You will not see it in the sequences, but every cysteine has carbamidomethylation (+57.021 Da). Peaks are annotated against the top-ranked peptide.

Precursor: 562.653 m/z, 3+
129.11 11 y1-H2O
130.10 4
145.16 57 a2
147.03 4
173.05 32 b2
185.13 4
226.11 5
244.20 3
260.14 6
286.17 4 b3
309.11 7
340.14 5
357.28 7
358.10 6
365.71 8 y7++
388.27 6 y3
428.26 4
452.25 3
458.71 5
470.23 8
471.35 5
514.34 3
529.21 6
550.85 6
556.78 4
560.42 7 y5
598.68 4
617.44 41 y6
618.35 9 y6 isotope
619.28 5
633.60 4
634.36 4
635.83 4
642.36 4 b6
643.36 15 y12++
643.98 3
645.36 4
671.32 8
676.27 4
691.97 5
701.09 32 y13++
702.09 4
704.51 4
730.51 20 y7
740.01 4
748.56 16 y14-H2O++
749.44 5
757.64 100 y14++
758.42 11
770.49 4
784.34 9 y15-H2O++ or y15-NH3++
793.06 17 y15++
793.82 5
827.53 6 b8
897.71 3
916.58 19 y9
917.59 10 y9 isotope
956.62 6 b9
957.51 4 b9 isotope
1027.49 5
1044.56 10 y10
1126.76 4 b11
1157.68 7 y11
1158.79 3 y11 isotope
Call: TAIDKLQGEIGGDKLK
How sure: confident
Modifications: none
Elemental formula: C73H128N20O25
Matched intensity: 71%
Cleavages seen: 12 of 15
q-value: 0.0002
Protein match: Peptidase S41 (BK022_26465, A0A1S1NZK6)
Residues: 219-234

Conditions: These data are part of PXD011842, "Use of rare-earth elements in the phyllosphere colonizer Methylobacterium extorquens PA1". Derived from Methylorubrum extorquens PA1. Sample details: strain: PA1; material: bacterial cells. Protease used: trypsin. Acquisition details: instrument Orbitrap Fusion, fragmentation HCD. Fragments were measured at unit resolution, so match them within 0.5 m/z.